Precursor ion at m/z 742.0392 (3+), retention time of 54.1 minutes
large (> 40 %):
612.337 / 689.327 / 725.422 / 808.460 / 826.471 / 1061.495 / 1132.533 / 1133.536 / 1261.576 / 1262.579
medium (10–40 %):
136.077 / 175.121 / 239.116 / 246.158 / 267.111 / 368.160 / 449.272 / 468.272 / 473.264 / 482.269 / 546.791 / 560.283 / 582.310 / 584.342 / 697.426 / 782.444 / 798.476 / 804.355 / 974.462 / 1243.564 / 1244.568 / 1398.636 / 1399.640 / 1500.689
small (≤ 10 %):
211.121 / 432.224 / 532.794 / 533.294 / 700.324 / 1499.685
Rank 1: (+304.21)-GSYLTHEASGLDEQGEAR, 0.99
Chemical formula: C87[13C]7H147N25[15N]2O35; Calculated monoisotopic mass: 2223.0728 Da; Backbone bonds with an ion: 14 of 17; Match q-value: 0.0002; Measured neutral mass: 2223.096 Da
Assigned peaks: 826.471 b5, 612.337 b3, 1133.536 y11 13C, 1132.533 y11, 725.422 b4, 689.327 y6, 1061.495 y10, 1262.579 y12 13C, 808.460 b5-H2O, 1261.576 y12, 246.158 y2, 546.791 b7 2+, 974.462 y9, 804.355 y7, 449.272 b2, 239.116 int TH, 175.121 y1, 482.269 b6 2+, 560.283 y5, 1399.640 y13 13C, 267.111 int HE, 584.342 a3, 473.264 b6-H2O 2+, 136.077 imm Y, 1398.636 y13, 1244.568 y12-H2O 13C, 697.426 a4, 582.310 b8 2+, 1243.564 y12-H2O, 1500.689 y14 13C, 368.160 int THE, 798.476 a5, 432.224 y4, 211.121 int TH-CO, 1499.685 y14

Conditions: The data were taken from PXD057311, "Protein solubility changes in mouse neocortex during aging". The specimen is from Mus musculus. Sample details: run type: fraction series; material: neocortex; fraction: basic pH fraction 42. Enzyme: trypsin. Spectra were recorded on Orbitrap Exploris 480 using HCD fragmentation.